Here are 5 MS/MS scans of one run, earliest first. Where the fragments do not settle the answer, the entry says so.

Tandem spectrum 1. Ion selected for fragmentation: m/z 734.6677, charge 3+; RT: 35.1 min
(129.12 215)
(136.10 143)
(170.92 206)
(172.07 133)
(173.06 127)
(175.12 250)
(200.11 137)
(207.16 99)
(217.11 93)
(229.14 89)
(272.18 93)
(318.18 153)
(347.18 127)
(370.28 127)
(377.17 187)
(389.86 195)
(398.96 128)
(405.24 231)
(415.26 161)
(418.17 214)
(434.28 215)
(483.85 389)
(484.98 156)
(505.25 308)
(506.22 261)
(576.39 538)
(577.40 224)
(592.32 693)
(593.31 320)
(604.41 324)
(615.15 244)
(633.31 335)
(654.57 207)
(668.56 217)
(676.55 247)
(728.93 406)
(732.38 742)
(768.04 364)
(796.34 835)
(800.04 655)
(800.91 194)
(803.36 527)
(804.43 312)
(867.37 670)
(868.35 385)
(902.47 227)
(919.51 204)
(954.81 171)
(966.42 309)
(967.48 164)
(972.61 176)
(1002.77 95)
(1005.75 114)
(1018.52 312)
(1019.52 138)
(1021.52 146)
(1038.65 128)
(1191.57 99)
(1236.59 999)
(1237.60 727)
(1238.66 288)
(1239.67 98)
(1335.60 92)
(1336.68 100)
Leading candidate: unidentified
Neutral mass: 2200.981 Da

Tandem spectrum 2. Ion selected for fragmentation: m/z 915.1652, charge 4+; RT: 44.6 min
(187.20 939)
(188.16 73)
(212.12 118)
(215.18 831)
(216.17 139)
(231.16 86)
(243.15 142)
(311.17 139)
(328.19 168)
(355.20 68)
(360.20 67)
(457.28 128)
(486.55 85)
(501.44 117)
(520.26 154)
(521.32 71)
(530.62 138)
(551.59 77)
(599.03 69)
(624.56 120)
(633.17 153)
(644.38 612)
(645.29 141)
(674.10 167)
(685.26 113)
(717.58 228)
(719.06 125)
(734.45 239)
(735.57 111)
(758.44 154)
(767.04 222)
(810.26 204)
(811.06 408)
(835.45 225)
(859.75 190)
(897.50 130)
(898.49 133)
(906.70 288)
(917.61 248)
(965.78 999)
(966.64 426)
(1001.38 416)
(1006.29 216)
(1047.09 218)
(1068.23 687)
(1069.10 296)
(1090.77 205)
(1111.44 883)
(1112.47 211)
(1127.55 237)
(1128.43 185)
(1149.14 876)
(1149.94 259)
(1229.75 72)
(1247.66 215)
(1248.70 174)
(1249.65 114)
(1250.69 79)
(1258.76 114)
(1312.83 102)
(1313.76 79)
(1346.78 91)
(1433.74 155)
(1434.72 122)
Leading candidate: none found
Neutral mass: 3656.632 Da

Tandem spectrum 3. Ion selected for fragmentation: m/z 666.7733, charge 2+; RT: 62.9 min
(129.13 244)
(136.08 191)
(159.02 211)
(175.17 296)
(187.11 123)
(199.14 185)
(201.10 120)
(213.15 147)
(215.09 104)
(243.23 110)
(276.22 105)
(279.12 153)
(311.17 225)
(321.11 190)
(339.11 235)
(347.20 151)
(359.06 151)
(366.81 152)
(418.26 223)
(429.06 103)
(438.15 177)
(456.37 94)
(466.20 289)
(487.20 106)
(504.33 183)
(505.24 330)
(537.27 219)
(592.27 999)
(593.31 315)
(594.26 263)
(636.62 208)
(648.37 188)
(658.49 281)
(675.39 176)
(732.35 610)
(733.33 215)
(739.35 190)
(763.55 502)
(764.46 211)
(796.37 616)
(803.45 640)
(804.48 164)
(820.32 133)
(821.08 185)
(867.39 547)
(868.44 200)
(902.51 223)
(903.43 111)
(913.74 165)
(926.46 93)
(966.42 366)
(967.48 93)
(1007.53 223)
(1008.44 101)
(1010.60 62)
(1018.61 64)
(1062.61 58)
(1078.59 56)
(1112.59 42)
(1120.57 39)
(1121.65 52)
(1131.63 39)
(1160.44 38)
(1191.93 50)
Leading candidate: no reliable match
Neutral mass: 1331.532 Da

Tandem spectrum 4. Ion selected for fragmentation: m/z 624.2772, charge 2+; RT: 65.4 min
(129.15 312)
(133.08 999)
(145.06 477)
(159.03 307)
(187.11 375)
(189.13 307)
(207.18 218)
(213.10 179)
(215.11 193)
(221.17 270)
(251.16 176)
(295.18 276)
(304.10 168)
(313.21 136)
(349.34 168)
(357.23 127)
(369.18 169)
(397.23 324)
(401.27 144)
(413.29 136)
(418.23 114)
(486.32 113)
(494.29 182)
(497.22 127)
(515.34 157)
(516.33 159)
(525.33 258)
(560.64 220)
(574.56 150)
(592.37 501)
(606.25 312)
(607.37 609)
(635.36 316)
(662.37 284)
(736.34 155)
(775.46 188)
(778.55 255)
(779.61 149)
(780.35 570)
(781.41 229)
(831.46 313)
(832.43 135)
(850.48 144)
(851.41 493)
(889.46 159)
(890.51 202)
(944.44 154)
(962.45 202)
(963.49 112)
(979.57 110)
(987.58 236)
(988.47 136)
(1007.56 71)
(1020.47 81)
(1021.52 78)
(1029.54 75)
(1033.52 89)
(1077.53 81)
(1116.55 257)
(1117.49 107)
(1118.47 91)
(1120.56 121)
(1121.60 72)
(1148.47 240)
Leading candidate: no reliable match
Neutral mass: 1246.540 Da

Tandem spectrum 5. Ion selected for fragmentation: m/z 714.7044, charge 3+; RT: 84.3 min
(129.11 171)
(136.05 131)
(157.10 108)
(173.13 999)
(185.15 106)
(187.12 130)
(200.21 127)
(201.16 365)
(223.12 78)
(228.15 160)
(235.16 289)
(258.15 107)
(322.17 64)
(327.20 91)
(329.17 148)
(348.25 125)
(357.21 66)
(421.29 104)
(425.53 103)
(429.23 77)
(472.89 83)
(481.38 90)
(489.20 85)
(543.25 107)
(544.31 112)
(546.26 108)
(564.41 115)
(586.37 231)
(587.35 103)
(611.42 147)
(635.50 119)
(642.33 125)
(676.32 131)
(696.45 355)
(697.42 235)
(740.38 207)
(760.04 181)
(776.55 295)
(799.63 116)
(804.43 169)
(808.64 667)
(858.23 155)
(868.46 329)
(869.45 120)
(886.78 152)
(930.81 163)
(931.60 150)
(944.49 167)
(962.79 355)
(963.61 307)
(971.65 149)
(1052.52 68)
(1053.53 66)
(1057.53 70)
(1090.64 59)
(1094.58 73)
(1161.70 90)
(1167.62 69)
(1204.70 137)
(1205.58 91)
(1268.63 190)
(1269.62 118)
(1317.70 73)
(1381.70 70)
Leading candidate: unidentified
Neutral mass: 2141.091 Da

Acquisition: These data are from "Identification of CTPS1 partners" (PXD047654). Species: Homo sapiens. Proteins were proteolysed with trypsin. Setup: Orbitrap Fusion, HCD. Low-resolution MS/MS; allow 0.5 m/z on fragment masses.